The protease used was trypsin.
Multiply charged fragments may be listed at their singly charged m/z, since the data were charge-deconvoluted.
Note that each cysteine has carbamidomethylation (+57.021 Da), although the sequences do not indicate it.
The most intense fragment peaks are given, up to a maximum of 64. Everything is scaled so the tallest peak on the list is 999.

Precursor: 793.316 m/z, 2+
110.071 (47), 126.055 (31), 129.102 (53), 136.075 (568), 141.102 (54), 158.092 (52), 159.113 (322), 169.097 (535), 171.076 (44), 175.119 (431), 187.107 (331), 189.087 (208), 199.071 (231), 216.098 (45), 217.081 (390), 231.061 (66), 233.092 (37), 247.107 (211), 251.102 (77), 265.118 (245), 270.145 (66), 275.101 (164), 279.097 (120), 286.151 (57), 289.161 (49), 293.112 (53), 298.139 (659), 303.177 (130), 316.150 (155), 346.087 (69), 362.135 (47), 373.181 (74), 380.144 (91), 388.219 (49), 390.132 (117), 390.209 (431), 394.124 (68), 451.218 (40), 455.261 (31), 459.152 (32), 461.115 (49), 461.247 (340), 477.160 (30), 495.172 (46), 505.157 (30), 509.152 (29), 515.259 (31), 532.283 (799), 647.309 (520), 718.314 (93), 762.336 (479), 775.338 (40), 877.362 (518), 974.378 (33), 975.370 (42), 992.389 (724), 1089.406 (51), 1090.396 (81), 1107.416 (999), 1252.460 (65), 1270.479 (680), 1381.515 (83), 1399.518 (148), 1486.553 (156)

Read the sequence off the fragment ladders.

Taking the precursor at m/z 793.316 with its charge of 2+, we get a neutral mass of 1584.617 Da.

In the y series, reading runs from the C-terminus and begins at water plus a proton (19.018):
y1 175.119: +156.101 = R
y2 303.177: +128.058 = Q
y3 390.209: +87.032 = S
y4 461.247: +71.038 = A
y5 532.283: +71.036 = A
y6 647.309: +115.026 = D
y7 762.336: +115.027 = D
y8 877.362: +115.026 = D
y9 992.389: +115.027 = D
y10 1107.416: +115.027 = D
y11 1270.479: +163.063 = Y
y12 1399.518: +129.039 = E
y13 1486.553: +87.035 = S
From the last y ion to the whole peptide (MH+): 99.07 = V

b ladder, read from the N-terminal end, beginning with a proton (1.007):
b2 187.107: +186.100 = perhaps S + V (order unknown)
b3 316.150: +129.043 = E

The peptide assignment is VSEYDDDDDAASQR, for which the calculated mass is 1584.618 Da.

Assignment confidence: 99%
Assigned peaks:
  175.119 y1
  303.177 y2
  390.209 y3
  461.247 y4
  532.283 y5
  647.309 y6
  762.336 y7
  877.362 y8
  992.389 y9
  1107.416 y10
  1270.479 y11
  1399.518 y12
  1486.553 y13
  187.107 b2
  316.150 b3
  158.092 y1-NH3
  286.151 y2-NH3
  373.181 y3-NH3
  515.259 y5-NH3
  974.378 y9-H2O
  975.370 y9-NH3
  1089.406 y10-H2O
  1090.396 y10-NH3
  1252.460 y11-H2O
  1381.515 y12-H2O
  169.097 b2-H2O
  298.139 b3-H2O
  159.113 a2
  189.087 int SE-CO
  199.071 int SE-H2O
  216.098 int SQ
  217.081 int SE
  231.061 int DD
  251.102 int YD-CO
  265.118 int EY-CO
  275.101 int EY-H2O
  279.097 int YD
  293.112 int EY
  346.087 int DDD
  362.135 int SEY-H2O
  380.144 int SEY
  394.124 int YDD
  461.115 int DDDD
  495.172 int SEYD
  509.152 int YDDD
  136.075 immonium Y